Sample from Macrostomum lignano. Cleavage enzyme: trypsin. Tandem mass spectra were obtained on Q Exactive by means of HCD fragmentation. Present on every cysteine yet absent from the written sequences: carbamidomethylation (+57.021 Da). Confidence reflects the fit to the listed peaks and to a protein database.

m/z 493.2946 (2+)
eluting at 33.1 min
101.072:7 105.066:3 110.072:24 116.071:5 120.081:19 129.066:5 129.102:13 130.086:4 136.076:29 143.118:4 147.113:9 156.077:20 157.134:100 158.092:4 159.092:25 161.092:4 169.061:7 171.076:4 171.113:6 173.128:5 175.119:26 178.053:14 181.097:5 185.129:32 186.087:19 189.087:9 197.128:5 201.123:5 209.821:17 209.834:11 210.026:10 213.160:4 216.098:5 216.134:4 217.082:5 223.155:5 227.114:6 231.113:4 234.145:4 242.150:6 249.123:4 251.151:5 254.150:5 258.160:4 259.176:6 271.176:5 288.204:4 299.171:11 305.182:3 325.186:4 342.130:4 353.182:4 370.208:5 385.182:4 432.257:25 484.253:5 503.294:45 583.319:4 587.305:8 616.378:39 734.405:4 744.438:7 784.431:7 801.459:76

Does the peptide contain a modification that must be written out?
No, nothing to report.

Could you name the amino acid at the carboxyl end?
R, that is, arginine.

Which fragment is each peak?
m/z 101.072: imm(Q)
m/z 129.066: int AG
m/z 143.118: int IG-CO
m/z 157.134: a2
m/z 158.092: y1-NH3
m/z 171.113: int IG
m/z 173.128: int SI-CO
m/z 175.119: y1
m/z 185.129: b2
m/z 186.087: int GQ
m/z 201.123: int SI
m/z 216.098: int AGS
m/z 242.150: b3
m/z 271.176: y2-NH3
m/z 288.204: y2
m/z 299.171: int IGQ
m/z 353.182: b4-NH3
m/z 370.208: b4
m/z 432.257: y4
m/z 503.294: y5
m/z 616.378: y6
m/z 744.438: y7
m/z 784.431: y8-NH3
m/z 801.459: y8

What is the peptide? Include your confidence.
AIGQLAGSIR (prob. 0.99)

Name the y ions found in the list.
y1, y2, y4, y5, y6, y7 and y8.

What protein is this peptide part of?
E1 ubiquitin-activating enzyme (A0A1I8ICF6), residues 900 to 909 (other genes whose proteins hold it: 6).